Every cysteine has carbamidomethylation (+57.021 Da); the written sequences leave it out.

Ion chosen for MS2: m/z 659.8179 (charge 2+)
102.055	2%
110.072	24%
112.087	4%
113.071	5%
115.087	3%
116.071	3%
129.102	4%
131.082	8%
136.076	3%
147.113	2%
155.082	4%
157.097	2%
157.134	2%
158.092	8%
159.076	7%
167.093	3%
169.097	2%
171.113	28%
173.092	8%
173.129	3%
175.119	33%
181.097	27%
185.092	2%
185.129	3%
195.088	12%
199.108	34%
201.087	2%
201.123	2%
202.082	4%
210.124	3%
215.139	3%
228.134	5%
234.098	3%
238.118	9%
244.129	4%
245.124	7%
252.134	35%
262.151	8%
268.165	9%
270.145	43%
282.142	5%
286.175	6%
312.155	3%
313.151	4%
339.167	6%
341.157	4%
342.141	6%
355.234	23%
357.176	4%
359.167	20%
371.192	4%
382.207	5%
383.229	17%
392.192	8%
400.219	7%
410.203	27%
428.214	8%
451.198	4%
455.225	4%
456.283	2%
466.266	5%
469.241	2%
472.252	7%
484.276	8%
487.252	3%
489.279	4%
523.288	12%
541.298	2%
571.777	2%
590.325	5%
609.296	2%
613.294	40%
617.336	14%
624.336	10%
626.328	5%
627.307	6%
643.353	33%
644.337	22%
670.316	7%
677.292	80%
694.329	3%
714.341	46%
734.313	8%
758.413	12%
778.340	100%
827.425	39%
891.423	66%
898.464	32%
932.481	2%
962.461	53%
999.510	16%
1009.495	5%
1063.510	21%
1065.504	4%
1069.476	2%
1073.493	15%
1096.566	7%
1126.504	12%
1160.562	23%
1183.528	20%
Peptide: GTPTAITPEM[Oxidation]ER
Reliability: secure
Mods: oxidation on M10
Theoretical neutral mass: 1317.6235 Da
Precursor error: -1.7 ppm
Bond coverage: 8 of 11
From protein: Nebulin (Neb, A0A571BF58)
Protein's organism: Mus musculus
Order not fixed by the main ion series: G1-T2, P8-E9, M10-E11
What each peak is:
778.340  y(6)+
677.292  y(5)+
891.423  y(7)+
962.461  y(8)+
714.341  y(6)-CH4SO+
270.145  int(PTA)
613.294  y(5)-CH4SO+
827.425  y(7)-CH4SO+
252.134  int(PTA-H2O)
175.119  y(1)+
898.464  y(8)-CH4SO+
410.203  b(5)-H2O+
1160.562  y(10)+
1063.510  y(9)+
383.229  int(PTAI)
999.510  y(9)-CH4SO+
1126.504  b(11)-H2O+
523.288  b(6)-H2O+
624.336  b(7)-H2O+
238.118  b(3)-H2O+
268.165  int(TAI-H2O)
158.092  y(1)-NH3+
428.214  b(5)+
131.082  a(2)+
484.276  int(PTAIT)
159.076  b(2)+
400.219  a(5)+
1096.566  y(10)-CH4SO+
286.175  int(TAI)
339.167  b(4)-H2O+
228.134  a(3)+
371.192  int(TPTA)
112.087  immonium R-NH3
451.198  y(3)+
357.176  b(4)+
571.777  y(10)-H2O++
102.055  immonium E
541.298  b(6)+

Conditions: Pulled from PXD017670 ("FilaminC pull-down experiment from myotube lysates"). Species in the dataset: Homo sapiens and Mus musculus. Sample conditions: strain: C2 myotubes; material: myotube lysate pull-down eluate (gel band). Enzyme used for proteolysis: trypsin. Acquisition instrument: Q Exactive. Where isotope peaks gave a fragment's charge, it was converted to its singly charged m/z.